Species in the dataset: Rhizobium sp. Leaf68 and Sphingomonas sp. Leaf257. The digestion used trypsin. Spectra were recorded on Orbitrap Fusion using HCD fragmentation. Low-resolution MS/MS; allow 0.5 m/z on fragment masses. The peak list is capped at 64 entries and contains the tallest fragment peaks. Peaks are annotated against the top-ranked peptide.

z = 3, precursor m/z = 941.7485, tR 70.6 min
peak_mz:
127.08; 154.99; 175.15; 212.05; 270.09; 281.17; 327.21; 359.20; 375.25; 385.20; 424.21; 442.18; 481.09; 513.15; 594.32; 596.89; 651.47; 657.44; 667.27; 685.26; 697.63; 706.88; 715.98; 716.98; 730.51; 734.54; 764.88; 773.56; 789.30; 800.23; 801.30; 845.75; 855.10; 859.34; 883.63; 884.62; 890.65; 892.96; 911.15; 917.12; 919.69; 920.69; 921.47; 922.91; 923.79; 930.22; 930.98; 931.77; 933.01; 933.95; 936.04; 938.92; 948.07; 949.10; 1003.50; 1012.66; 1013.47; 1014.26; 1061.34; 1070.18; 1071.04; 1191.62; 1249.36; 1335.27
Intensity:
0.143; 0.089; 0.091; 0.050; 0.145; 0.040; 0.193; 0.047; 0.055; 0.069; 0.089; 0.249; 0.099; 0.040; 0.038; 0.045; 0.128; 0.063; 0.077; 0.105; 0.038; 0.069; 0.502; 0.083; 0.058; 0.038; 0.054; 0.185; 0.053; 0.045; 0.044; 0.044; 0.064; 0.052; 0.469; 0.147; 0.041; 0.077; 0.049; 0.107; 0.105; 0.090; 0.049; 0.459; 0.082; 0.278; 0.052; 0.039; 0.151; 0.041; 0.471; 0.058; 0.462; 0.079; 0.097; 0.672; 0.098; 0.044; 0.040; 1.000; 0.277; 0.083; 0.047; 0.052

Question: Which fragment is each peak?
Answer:
127.08: a2
154.99: b2
175.15: y1
212.05: b3
327.21: b4
375.25: y3
424.21: b5-H2O
442.18: b5
481.09: b6-H2O
651.47: y11^2
667.27: b7-H2O
685.26: b7
706.88: y12-H2O^2
715.98: y12^2
730.51: y6
773.56: y13^2
800.23: b8
855.10: y14^2
883.63: y15^2
922.91: y24^3
936.04: prec-H2O^3
948.07: y16^2
1003.50: y17-H2O^2
1012.66: y17^2
1070.18: y18^2
1191.62: y20^2
1249.36: y21^2
1335.27: y23^2

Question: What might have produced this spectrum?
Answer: {"GPGDDGWDEEGYDESQRAEILEVTR": "99%"}

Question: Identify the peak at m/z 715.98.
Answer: m/z 715.98: y12^2, the last 12 residues (ESQRAEILEVTR), charge 2+.

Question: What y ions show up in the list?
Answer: y1, y3, y6, y11, y12, y13, y14, y15, y16, y17, y18, y20, y21, y23 and y24.

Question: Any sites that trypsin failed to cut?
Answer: 1 altogether: after R17.